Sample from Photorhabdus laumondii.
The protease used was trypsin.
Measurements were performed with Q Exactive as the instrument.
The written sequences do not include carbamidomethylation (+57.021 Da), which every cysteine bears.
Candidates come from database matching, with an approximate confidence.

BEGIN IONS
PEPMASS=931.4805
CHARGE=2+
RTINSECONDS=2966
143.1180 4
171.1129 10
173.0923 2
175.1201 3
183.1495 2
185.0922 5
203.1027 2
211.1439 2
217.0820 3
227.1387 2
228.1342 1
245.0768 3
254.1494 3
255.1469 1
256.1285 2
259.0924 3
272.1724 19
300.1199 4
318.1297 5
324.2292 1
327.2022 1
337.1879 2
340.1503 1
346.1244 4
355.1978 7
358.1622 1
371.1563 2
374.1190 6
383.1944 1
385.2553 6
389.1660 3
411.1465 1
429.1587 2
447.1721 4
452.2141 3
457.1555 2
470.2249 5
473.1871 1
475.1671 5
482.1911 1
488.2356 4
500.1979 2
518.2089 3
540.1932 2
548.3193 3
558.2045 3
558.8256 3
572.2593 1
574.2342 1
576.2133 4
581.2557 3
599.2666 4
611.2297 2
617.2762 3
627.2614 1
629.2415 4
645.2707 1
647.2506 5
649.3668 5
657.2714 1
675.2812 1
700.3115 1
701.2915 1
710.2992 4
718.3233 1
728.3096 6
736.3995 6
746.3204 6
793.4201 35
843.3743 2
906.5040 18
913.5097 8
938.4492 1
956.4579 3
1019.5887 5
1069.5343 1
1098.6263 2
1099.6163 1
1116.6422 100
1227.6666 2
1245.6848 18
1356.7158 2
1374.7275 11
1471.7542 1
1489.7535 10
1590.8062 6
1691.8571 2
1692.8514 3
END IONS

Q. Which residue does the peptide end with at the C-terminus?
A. Arginine (R)

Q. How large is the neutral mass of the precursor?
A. Result 1860.946 Da; calc: (m/z − 1.00728) × 2.

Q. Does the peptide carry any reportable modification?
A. No, none to report.

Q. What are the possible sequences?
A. VATTDEEPILGSTYLPR [0.99]

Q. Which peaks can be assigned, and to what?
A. 1116.6422: y10+, 793.4201: y7+, 272.1724: y2+, 1245.6848: y11+, 906.5040: y8+, 1374.7275: y12+, 171.1129: b2+, 1489.7535: y13+, 355.1978: b4-H2O+, 736.3995: y6+, 728.3096: b7-H2O+, 746.3204: b7+, 374.1190: DEE internal, 385.2553: y3+, 318.1297: TTD internal, 185.0922: TT-H2O internal, 475.1671: TDEE internal, 649.3668: y5+, 470.2249: b5-H2O+, 1019.5887: y9+, 488.2356: b5+, 143.1180: a2+, 447.1721: TTDE internal, 300.1199: TTD-H2O internal, 599.2666: b6-H2O+, 346.1244: TDE internal, 548.3193: y4+, 558.8256: y10++, 245.0768: DE internal, 617.2762: b6+, 217.0820: TD internal, 389.1660: ATTD internal, 254.1494: b3-H2O+, 259.0924: EE internal, 175.1201: y1+, 1692.8514: y15+ 13C, 956.4579: b9+, 211.1439: PI internal, 183.1495: PI-CO internal, 173.0923: AT internal, 1691.8571: y15+, 1356.7158: y12-H2O+, 203.1027: TT internal, 843.3743: b8+, 1227.6666: y11-H2O+, 1098.6263: y10-H2O+, 255.1469: y2-NH3+, 1099.6163: y10-NH3+, 324.2292: PIL internal, 938.4492: b9-H2O+, 1069.5343: b10+, 718.3233: a7+, 1471.7542: y13-H2O+

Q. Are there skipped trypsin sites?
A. Count: 0.

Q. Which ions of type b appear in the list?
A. b2, b5, b6, b7, b8, b9 and b10.

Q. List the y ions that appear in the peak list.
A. y1, y2, y3, y4, y5, y6, y7, y8, y9, y10, y11, y12, y13 and y15.

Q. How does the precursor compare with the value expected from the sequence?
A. Theoretical m/z 931.4807; mass error -0.2 ppm.